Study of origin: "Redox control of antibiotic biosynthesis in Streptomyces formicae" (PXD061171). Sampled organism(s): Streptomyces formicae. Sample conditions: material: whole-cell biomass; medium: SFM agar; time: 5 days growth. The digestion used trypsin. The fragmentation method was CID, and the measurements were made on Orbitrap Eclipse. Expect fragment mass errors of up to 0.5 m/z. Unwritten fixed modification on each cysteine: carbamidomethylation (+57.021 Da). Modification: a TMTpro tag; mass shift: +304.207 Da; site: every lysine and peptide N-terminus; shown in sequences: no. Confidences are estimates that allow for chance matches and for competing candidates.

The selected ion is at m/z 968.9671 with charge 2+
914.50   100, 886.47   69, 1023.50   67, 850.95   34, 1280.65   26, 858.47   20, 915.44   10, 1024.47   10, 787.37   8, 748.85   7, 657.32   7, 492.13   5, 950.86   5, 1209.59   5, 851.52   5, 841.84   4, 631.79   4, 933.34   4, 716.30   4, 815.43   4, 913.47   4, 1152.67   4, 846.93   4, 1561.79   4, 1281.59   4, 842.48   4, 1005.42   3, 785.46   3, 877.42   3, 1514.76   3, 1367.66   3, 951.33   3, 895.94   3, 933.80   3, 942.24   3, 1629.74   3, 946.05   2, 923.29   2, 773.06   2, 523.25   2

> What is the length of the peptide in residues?
Its length is 15 residues.

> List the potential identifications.
AFDFEPPTASFDAAF
Confidence: near certain, 99%

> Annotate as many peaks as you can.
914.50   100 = b5, 886.47   69 = a5, 1023.50   67 = y10, 850.95   34 = ?, 1280.65   26 = b9, 858.47   20 = ?, 915.44   10 = b5 isotope, 1024.47   10 = y10 isotope, 787.37   8 = ?, 748.85   7 = ?, 657.32   7 = y6, 492.13   5 = ?, 950.86   5 = ?, 1209.59   5 = b8, 851.52   5 = ?, 841.84   4 = ?, 631.79   4 = ?, 933.34   4 = ?, 716.30   4 = ?, 815.43   4 = ?, 913.47   4 = ?, 1152.67   4 = y11, 846.93   4 = ?, 1561.79   4 = y14, 1281.59   4 = ?, 842.48   4 = ?, 1005.42   3 = y10-H2O, 785.46   3 = b4, 877.42   3 = ?, 1514.76   3 = b11, 1367.66   3 = b10, 951.33   3 = ?, 895.94   3 = ?, 933.80   3 = ?, 942.24   3 = ?, 1629.74   3 = b12, 946.05   2 = ?, 923.29   2 = ?, 773.06   2 = ?, 523.25   2 = b2